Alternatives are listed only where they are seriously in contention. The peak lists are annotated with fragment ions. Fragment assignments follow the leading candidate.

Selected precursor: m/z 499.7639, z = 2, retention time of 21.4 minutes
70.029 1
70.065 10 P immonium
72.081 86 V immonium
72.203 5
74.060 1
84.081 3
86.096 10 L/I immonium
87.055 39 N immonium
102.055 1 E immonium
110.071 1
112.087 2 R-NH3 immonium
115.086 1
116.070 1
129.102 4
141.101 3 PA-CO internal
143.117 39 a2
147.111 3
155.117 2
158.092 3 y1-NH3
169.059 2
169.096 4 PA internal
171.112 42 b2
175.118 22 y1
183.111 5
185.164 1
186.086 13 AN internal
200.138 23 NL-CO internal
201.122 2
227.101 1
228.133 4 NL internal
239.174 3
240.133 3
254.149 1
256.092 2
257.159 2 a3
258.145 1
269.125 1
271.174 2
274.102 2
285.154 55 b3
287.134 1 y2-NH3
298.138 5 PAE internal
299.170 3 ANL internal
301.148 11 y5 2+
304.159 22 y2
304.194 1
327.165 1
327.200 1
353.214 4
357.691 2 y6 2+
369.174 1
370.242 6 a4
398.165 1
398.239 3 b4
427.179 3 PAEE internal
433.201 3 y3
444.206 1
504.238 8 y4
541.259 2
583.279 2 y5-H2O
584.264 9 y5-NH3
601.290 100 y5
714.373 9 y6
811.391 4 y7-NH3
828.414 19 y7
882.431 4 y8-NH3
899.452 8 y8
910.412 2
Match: VANLPAEER, confident, 99%
Mods: none
Calculated monoisotopic mass: 997.5193 Da
Mass error: -6.0 ppm
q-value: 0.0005
Species: Nitrospira moscoviensis
Neutral mass: 997.513 Da
Residues the ladder does not order: none

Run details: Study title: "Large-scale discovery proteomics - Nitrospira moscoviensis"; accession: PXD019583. The sample material stems from Nitrospira moscoviensis. Conditions of this sample: run type: fraction series; strain: M-1; genome: NZ_CP011801.1; material: cells; medium: NOB mineral salts medium with nitrite; setting: membrane bioreactor, steady state; extract: soluble protein fraction, high pH reversed-phase fractionated; fraction: high pH fraction 1. For digestion, trypsin was used. Recorded on Q Exactive.